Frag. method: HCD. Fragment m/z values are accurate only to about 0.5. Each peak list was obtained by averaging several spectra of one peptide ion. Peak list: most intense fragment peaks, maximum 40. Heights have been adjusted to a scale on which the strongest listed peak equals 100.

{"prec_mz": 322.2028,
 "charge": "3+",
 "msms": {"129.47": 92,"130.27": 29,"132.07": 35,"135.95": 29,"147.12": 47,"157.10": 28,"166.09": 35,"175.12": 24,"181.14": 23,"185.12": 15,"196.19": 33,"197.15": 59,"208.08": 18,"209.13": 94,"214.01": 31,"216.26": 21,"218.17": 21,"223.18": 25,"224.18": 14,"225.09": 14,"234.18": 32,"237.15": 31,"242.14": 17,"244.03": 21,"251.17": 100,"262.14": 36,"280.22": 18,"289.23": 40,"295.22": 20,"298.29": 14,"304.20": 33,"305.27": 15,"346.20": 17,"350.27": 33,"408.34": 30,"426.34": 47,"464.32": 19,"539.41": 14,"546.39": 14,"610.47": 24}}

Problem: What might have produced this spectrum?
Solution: LQIALHAAK (almost certain, 99%)

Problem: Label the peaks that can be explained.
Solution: y(1) = 147.12, y(2) = 218.17, y(3) = 289.23, y(6) = 610.47, b(4)-18 = 408.34, y(4)(2+) or b(4)(2+) = 214.01, b(2) or y(7)(3+) = 242.14, y(5) or b(5) = 539.41

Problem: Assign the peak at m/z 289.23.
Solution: That peak, m/z 289.23, is y(3): the last 3 residues (AAK), charge 1+.

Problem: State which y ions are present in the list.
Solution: y1, y2, y3 and y6.